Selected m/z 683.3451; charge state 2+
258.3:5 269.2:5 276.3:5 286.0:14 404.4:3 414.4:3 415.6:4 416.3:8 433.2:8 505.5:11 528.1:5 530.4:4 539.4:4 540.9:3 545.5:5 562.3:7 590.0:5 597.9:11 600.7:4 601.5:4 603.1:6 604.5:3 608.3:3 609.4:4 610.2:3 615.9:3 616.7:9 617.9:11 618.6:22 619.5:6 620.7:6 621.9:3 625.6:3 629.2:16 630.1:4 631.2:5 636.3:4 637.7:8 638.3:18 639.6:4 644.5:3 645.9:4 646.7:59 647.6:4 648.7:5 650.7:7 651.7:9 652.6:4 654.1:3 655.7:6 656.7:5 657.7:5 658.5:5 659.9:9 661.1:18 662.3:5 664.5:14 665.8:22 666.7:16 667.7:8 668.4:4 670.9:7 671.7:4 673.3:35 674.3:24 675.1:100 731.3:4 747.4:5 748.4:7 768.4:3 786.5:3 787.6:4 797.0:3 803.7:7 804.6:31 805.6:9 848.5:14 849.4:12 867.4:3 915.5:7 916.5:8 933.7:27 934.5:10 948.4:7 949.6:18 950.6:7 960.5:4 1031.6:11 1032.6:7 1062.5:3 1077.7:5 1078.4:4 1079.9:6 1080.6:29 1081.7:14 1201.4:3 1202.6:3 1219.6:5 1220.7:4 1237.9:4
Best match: (+57.02)-NNFEGEITKEK
Reliability: 85%
Other candidates: something else, 15%
Monoisotopic mass: 1364.6572 Da
Protein: Protein disulfide-isomerase (P4hb, P09103)
Protein positions: 216-226
Residues whose order the peaks leave open: G5-E6
Annotated peaks: 276.3 is y2 +EK, 404.4 is y3 +K, 505.5 is y4 +T, 618.6 is y5 +I, 804.6 is y7 +GE, 933.7 is y8 +E, 1080.6 is y9 +F, 597.9 is y10^2 +N, 286.0 is b2 +(+57.02)-NN, 433.2 is b3 +F, 562.3 is b4 +E, 748.4 is b6 +GE, 1219.6 is b10, 786.5 is y7-H2O, 916.5 is y8-NH3, 269.2 is b2-NH3, 416.3 is b3-NH3, 731.3 is b6-NH3, 805.6 is y7 13C, 934.5 is y8 13C, 1081.7 is y9 13C, 1220.7 is b10 13C

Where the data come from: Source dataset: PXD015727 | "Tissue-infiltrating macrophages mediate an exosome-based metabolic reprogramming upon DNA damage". The sample is from Mus musculus. The sample: run type: fraction series; material: bone marrow-derived macrophage conditioned medium; medium: serum-free medium; time: 24 hours culture; extract: SDS-PAGE gel slices, in-gel trypsin digest. Digest: trypsin. Recorded on LTQ Orbitrap. Fragment masses are of low resolution, good to about 0.5 m/z.